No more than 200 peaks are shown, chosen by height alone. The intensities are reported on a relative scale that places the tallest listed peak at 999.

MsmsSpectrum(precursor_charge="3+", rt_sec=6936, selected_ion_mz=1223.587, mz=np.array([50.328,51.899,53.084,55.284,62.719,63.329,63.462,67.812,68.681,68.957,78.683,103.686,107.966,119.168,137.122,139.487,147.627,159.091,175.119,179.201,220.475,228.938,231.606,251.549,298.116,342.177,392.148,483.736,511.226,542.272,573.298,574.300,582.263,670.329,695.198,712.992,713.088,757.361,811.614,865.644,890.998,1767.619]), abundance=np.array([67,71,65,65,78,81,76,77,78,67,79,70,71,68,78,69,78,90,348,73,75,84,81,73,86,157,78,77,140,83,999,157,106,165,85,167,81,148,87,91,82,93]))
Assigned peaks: y1 (175.119) | y5 (573.298) | b4 (342.177) | b7 (670.329) | b8 (757.361) | b5-NH3 (511.226) | b6-NH3 (582.263) | immonium W (159.091) | y5 M+1 (574.300)
Candidate: QGGVWAASPGYNLSQQEQNAITQTYFQQPDSVR (0.60)
Neutral mass: 3667.739 Da

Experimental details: The sample material stems from Cryptococcus neoformans VNI. The sample: strain: clinical isolate 2807 (VNI); material: cytoplasmic protein extract of yeast cells; medium: minimal medium. The proteins had been digested by trypsin. The instrument in this experiment was Q Exactive HF.